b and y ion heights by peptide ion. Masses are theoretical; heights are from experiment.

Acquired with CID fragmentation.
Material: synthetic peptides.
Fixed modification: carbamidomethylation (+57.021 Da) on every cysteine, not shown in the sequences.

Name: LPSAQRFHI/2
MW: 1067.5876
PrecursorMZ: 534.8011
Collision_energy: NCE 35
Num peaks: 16
211.144 20 b2
269.161 90 y2
298.176 10 b3
386.217 10 y6++
416.229 20 y3
429.733 90 y7++
469.254 639 b8++
478.259 999 y8++
572.330 20 y4
653.373 20 b6
700.389 40 y5
771.426 30 y6
800.441 80 b7
858.458 90 y7
937.500 20 b8
955.511 20 y8

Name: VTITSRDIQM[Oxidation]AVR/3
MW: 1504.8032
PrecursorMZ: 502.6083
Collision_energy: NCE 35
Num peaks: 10
173.116 40 y3++
201.123 90 b2
415.255 20 b4
443.753 10 b8++
492.260 30 y4
546.285 120 y9++
596.809 390 y10++
620.318 30 y5
653.351 999 y11++
703.875 170 y12++

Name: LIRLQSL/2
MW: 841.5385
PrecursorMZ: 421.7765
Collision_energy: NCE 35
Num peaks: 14
132.102 101 y1
219.134 618 y2
227.175 213 b2
312.713 45 b5++
347.193 213 y3
356.229 438 b6++
365.235 56 y6++
383.277 180 b3
460.277 67 y4
496.361 101 b4
616.378 752 y5
624.419 999 b5
711.451 348 b6
729.462 101 y6

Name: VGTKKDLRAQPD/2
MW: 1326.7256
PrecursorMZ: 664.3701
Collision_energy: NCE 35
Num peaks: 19
231.098 150 y2
359.156 10 y3
386.240 40 b4
485.296 10 b9++
514.335 60 b5
535.801 190 y9++
549.325 999 b10++
586.294 310 y5
597.851 150 b11++
614.836 140 y11++
629.362 270 b6
699.378 539 y6
742.446 30 b7
814.405 400 y7
898.547 70 b8
942.500 460 y8
969.584 70 b9
1070.595 20 y9
1097.643 320 b10

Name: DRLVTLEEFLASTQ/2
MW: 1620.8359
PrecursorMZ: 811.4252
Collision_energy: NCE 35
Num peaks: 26
248.124 77 y2
272.135 22 b2
335.156 154 y3
385.219 22 b3
406.193 143 y4
484.288 209 b4
519.277 154 y5
585.336 88 b5
608.832 55 b10++
644.351 143 b11++
666.346 176 y6
687.867 55 b12++
698.420 230 b6
738.391 77 b13++
795.388 132 y7
827.462 230 b7
924.431 165 y8
956.505 252 b8
1037.515 66 y9
1103.573 351 b9
1138.563 165 y10
1216.657 680 b10
1237.631 11 y11
1287.694 999 b11
1374.726 296 b12
1475.774 220 b13

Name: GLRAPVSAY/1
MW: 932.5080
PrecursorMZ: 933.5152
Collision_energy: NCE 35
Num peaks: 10
327.214 490 b3
340.150 30 y3
398.251 330 b4
536.271 480 y5
594.372 130 b6
607.309 220 y6
681.404 220 b7
752.441 999 b8
763.410 230 y7
876.494 50 y8

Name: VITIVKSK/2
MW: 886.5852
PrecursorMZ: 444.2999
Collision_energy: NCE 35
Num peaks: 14
147.113 10 y1
213.160 210 b2
234.145 30 y2
314.207 70 b3
338.224 210 y6++
362.240 40 y3
394.766 80 y7++
427.292 40 b4
461.308 130 y4
526.360 20 b5
574.392 120 y5
675.440 999 y6
741.487 20 b7
788.524 20 y7